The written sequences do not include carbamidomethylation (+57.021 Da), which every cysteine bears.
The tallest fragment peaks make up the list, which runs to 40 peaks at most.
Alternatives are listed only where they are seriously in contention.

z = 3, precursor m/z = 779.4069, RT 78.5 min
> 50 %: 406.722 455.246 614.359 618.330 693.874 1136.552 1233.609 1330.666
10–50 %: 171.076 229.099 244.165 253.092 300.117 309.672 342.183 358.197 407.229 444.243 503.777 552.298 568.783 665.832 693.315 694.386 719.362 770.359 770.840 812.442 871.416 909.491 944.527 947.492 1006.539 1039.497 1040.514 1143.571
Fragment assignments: 1136.552: y12; 455.246: b8++; 406.722: b7++; 618.330: b5; 1233.609: y13; 1330.666: y14; 358.197: b6++; 568.783: y12++; 1039.497: y11; 503.777: b9++; 1006.539: b9; 871.416: y9; 909.491: b8; 812.442: b7; 665.832: y14++; 444.243: y4; 309.672: b5++; 552.298: b10++
Peptide call: SRVFQPPPPPPPPAPSGDAPAEK
Estimated confidence: 90%
Lower-ranked matches: none found
Elemental formula: C107H162N28O31
Matched intensity: 62%
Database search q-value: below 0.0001
Neutral mass: 2335.199 Da

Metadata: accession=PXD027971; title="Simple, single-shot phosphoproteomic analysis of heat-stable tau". The study's record names Macaca mulatta and Rattus norvegicus. Sample details: material: dorsolateral prefrontal cortex; time: 7 years of age; age group: young; extract: heat-stable fraction, total lysate (unenriched). Proteins were digested with trypsin. Run on Q Exactive.